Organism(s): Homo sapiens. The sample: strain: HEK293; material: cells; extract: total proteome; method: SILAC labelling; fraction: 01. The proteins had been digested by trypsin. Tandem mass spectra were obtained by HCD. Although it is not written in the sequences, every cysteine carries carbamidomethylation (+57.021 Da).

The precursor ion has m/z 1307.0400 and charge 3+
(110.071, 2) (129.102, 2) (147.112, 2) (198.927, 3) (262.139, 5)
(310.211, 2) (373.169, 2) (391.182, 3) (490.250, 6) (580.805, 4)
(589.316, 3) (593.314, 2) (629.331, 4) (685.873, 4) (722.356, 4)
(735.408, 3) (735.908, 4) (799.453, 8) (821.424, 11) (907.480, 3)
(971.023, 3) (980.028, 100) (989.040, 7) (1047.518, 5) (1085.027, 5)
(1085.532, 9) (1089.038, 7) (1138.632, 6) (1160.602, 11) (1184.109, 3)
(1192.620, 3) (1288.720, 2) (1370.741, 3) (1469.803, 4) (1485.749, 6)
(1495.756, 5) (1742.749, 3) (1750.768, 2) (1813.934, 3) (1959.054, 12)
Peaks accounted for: immonium H = 110.07, y1-18 = 129.10, y1 = 147.11, y2 = 262.14, int PLV = 310.21, y3-18 = 373.17, y3 = 391.18, y4 = 490.25, y5 = 589.32, y7 = 799.45, y17-18^2+ = 971.02, y17^2+ = 980.03, y10 = 1138.63, y27-18^2+ = 1469.80, b28-17^2+ = 1495.76, y17 = 1959.05
Proposed sequence: [Acetyl]-YAICSALAASALPALVMSKGHRIEEVPELPLVVEDK
Assignment confidence: 60%
Lower-ranked matches: none close
Precursor neutral mass: 3918.098 Da